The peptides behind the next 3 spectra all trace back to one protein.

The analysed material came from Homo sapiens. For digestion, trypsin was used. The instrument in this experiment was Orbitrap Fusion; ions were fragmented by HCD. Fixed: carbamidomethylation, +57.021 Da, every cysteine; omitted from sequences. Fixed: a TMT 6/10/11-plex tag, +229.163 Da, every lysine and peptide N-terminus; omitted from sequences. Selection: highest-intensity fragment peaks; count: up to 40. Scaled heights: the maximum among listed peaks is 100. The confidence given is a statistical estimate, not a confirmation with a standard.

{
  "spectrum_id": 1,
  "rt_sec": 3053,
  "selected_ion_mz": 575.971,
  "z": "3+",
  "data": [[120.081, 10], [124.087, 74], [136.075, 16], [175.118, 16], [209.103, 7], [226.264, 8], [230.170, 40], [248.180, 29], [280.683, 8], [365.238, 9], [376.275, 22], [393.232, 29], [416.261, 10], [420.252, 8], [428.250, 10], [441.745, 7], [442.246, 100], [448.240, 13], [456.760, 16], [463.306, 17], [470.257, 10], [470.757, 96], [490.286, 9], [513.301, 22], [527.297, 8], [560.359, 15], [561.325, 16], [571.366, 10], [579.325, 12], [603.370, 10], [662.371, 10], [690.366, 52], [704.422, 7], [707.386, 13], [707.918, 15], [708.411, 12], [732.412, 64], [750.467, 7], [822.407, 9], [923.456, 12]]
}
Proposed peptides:
#1 MSLEITDQYLQR (prob. 0.99)
Marked peaks: 175.118 (y(1)) | 416.261 (y(3)) | 579.325 (y(4)) | 707.386 (y(5)) | 822.407 (y(6)) | 923.456 (y(7)) | 448.240 (b(2)) | 561.325 (b(3)) | 690.366 (b(4)) | 420.252 (a(2)) | 662.371 (a(4)) | 136.075 (imm Y) | 230.170 (cleaved tag)

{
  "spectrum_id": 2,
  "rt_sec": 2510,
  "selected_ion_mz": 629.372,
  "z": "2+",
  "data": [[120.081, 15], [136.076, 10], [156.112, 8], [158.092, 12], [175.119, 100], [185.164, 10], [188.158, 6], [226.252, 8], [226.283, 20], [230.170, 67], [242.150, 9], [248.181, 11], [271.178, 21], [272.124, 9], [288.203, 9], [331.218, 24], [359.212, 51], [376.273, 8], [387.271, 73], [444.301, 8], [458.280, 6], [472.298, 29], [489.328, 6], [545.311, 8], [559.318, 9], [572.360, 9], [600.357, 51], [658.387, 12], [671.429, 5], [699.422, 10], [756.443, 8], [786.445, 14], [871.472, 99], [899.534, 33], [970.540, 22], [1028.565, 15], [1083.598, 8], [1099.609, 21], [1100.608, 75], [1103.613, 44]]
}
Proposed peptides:
#1 EIQVGDVIR (prob. 0.99)
Marked peaks: 175.119 (y(1)) | 288.203 (y(2)) | 387.271 (y(3)) | 559.318 (y(5)) | 658.387 (y(6)) | 786.445 (y(7)) | 899.534 (y(8)) | 359.212 (b(1)) | 472.298 (b(2)) | 600.357 (b(3)) | 699.422 (b(4)) | 756.443 (b(5)) | 871.472 (b(6)) | 970.540 (b(7)) | 158.092 (y(1)-NH3) | 271.178 (y(2)-NH3) | 331.218 (a(1)) | 444.301 (a(2)) | 572.360 (a(3)) | 671.429 (a(4)) | 242.150 (internal-IQ) | 272.124 (internal-VGD) | 230.170 (cleaved tag)

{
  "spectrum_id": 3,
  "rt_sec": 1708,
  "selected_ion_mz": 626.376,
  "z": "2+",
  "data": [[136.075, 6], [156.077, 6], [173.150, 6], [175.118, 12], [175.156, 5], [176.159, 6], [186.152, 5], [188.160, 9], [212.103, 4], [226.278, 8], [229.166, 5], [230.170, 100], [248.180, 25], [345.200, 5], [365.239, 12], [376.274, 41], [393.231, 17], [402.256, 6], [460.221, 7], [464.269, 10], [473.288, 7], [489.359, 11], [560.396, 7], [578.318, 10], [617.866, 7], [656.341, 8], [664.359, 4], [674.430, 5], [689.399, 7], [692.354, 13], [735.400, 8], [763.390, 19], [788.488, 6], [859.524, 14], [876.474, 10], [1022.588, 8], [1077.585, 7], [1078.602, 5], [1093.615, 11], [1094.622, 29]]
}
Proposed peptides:
#1 YANNAIK (prob. 0.99)
Marked peaks: 376.274 (y(1)) | 489.359 (y(2)) | 560.396 (y(3)) | 674.430 (y(4)) | 788.488 (y(5)) | 859.524 (y(6)) | 393.231 (b(1)) | 464.269 (b(2)) | 578.318 (b(3)) | 692.354 (b(4)) | 763.390 (b(5)) | 876.474 (b(6)) | 365.239 (a(1)) | 664.359 (a(4)) | 735.400 (a(5)) | 617.866 (parent-NH3²⁺) | 136.075 (imm Y) | 230.170 (cleaved tag)

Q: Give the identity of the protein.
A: Phospholipid-transporting ATPase IC (ATP8B1, O43520).

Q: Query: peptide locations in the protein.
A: YANNAIK (92-98), EIQVGDVIR (193-201), MSLEITDQYLQR (241-252).

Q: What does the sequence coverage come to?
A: The peptides include 28 of the 1251 residues of the protein (2%).